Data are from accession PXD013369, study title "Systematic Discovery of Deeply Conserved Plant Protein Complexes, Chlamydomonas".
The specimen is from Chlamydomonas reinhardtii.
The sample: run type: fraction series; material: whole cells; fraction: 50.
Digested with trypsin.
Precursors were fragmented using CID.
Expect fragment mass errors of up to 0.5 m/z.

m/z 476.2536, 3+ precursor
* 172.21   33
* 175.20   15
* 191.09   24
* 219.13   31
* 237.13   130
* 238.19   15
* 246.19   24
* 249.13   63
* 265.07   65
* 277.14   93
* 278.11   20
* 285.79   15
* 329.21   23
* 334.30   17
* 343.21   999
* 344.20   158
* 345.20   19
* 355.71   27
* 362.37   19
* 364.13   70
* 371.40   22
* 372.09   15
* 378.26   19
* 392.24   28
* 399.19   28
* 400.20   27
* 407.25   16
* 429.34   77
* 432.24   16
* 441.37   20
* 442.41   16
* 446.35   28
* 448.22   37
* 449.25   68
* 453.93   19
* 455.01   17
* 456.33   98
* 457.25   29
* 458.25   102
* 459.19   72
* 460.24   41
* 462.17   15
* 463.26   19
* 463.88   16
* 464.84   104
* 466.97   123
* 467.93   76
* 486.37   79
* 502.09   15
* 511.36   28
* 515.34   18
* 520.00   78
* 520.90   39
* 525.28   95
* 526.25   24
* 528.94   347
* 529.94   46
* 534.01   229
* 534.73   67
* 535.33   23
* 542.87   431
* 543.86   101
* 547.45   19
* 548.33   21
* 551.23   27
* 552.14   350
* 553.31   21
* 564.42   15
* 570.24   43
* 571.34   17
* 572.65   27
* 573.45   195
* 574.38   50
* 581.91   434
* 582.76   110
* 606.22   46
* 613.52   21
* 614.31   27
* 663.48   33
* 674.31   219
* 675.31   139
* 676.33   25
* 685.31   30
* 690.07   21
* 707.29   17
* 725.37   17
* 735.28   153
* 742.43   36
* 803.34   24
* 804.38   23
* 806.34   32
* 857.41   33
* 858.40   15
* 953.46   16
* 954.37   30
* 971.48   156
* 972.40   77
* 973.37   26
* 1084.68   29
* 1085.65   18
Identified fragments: [(343.21, "y_3 or y_6++"), (581.91, "y_11++"), (542.87, "b_10++"), (534.01, "b_10-H2O++"), (971.48, "b_9"), (237.13, "a_2"), (456.33, "y_4"), (525.28, "y_10++"), (486.37, "b_9++"), (429.34, "b_8++"), (972.40, "b_9 isotope"), (265.07, "b_2"), (570.24, "y_5"), (857.41, "b_8"), (663.48, "y_12++"), (457.25, "y_4 isotope"), (1084.68, "b_10"), (614.31, "b_5"), (246.19, "y_2"), (1085.65, "b_10 isotope"), (571.34, "y_5 isotope"), (858.40, "b_8 isotope")]
Likeliest peptide: TYLHVAGDNLPAR (confidence 99%)
Modified residues: none
Chemical formula: C63H99N19O19
Precursor error: +1.8 ppm
Share of listed intensity explained: 43%
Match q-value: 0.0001